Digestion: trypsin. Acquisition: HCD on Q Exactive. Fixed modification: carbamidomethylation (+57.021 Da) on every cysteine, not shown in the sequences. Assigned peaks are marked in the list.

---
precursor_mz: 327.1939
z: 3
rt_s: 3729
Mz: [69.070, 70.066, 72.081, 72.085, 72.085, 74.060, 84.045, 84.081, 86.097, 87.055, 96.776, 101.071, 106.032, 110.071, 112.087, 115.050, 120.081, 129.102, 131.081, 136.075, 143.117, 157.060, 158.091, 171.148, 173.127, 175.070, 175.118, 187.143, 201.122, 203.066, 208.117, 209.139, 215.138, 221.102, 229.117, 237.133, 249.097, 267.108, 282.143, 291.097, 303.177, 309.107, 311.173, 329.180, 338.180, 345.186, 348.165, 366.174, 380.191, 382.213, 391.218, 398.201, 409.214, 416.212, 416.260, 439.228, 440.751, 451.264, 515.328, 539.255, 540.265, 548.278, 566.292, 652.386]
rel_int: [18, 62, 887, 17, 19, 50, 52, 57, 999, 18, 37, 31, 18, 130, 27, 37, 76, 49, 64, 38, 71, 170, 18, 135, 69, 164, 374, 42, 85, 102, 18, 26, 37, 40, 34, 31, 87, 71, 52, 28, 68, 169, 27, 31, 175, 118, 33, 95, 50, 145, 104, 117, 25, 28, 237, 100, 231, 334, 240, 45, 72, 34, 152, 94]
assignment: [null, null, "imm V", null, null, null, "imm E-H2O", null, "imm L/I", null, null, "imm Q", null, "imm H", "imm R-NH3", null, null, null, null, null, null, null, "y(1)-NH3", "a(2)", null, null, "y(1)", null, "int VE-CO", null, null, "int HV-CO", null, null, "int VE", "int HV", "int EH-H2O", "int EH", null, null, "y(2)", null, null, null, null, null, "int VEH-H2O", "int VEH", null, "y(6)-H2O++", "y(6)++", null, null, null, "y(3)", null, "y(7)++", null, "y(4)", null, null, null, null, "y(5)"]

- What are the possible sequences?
    VVEHVIQR	very high